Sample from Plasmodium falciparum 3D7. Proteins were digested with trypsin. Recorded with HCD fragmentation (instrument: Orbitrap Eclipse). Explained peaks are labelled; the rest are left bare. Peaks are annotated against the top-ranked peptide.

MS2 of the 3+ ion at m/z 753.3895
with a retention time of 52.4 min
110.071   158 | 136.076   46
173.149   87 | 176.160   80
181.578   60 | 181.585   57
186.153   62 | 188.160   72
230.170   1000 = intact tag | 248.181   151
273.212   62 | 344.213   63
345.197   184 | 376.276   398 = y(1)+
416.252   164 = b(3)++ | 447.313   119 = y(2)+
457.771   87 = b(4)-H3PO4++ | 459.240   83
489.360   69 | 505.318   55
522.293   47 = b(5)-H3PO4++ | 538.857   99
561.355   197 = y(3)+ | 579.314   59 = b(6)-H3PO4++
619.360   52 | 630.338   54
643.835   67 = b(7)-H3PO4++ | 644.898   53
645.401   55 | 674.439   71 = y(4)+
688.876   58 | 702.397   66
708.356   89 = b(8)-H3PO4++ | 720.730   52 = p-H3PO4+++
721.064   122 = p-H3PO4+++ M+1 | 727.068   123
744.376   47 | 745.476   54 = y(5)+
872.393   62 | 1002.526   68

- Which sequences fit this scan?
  {"[+229.1629]-K[+229.1629]EDT[+79.9663]ENEEAINAK[+229.1629]": "99%"}